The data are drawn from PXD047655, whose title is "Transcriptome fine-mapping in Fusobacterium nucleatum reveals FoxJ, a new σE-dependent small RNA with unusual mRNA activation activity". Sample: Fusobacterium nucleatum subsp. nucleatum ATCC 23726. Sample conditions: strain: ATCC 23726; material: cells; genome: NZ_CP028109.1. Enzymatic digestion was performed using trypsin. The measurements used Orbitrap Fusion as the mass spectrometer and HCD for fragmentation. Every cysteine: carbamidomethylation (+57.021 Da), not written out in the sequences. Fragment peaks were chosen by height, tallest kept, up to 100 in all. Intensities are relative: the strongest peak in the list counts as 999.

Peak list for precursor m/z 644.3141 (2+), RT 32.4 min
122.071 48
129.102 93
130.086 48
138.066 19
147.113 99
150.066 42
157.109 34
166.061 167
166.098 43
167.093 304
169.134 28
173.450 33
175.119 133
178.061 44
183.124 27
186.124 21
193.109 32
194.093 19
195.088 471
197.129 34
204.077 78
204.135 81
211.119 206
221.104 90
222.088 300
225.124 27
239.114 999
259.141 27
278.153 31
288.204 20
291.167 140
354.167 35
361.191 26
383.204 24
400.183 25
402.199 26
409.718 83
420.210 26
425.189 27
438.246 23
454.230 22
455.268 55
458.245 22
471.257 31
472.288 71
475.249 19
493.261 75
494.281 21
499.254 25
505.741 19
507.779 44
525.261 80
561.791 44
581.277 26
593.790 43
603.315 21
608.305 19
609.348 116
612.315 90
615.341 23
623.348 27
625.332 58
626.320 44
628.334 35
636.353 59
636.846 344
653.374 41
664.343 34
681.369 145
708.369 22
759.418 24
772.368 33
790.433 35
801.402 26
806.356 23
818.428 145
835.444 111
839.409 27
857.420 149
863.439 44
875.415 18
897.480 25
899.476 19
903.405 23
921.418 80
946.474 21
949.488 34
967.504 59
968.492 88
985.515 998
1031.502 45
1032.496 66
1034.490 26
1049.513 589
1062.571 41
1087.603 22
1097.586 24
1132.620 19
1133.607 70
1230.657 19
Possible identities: {"THPERLEM[Oxidation]MK": "99%"}
Modifications: oxidation on M8 | Calculated mass: 1286.6111 Da | Precursor error: +2.0 ppm | Explained intensity: 47% | Bond coverage: 5 of 9 | From protein: Large ribosomal subunit protein bL33 (rpmG, Q8RHH9) | Location: 25-34 | Organism: Fusobacterium nucleatum
Peaks accounted for:
ion	m/z
b2	239.114
y8-CH4SO	985.515
y8	1049.513
a2	211.119
a7	835.444
y1	147.113
y1-H2O	129.102
b2-H2O	221.104
parent-CH4SO++	612.315
y8++	525.261
y8-CH4SO++	493.261
y8-NH3	1032.496
PERLE internal	625.332
y1-NH3	130.086
y8-H2O	1031.502
b7	863.439
y9-CH4SO++	561.791
y9++	593.790
PERLEM[Oxidation] internal	772.368
y2	278.153
y3	425.189
y3-CH4SO	361.191
y6-CH4SO	759.418
PER internal	383.204
y5-CH4SO	603.315
b8-CH4SO	946.474
b8++	505.741